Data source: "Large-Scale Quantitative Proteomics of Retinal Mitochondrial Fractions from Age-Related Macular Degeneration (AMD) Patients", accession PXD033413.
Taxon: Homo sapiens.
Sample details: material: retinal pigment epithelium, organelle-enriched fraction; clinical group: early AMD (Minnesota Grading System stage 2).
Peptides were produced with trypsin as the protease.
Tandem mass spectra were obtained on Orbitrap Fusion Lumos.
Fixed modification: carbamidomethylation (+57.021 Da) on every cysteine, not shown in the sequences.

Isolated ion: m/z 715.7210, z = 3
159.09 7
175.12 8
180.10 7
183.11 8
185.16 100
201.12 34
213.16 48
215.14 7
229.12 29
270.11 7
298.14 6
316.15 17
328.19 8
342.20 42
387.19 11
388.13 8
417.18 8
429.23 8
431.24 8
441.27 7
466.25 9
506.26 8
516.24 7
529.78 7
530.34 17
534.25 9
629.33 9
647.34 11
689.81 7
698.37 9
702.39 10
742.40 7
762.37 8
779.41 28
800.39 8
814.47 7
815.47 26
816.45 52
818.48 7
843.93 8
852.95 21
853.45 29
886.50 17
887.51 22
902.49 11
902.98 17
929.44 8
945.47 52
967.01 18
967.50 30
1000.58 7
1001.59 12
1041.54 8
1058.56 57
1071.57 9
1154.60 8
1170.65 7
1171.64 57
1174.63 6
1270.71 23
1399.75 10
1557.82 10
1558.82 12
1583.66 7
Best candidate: IVEVFGTEVLLENGDINRK (high, 99%)
PTMs: none | Molecular formula: C95H157N25O31 | Monoisotopic mass: 2144.1477 Da | Share of listed intensity explained: 63% | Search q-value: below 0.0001 | Organism: Homo sapiens | Precursor neutral mass: 2144.141 Da
Identified fragments: 530.34 y4; 702.39 y6; 945.47 y8; 1058.56 y9; 529.78 y9^2; 1171.64 y10; 1270.71 y11; 1399.75 y12; 1557.82 y14; 779.41 y14^2; 852.95 y15^2; 902.49 y16^2; 967.01 y17^2; 213.16 b2; 342.20 b3; 441.27 b4; 1041.54 y9-NH3; 1154.60 y10-NH3; 843.93 y15-H2O^2; 185.16 a2; 201.12 internal-VE-CO; 229.12 internal-VE; 328.19 internal-VEV; 387.19 internal-GTEV; 853.45 y15^2 M+1; 902.98 y16^2 M+1; 1558.82 y14 M+1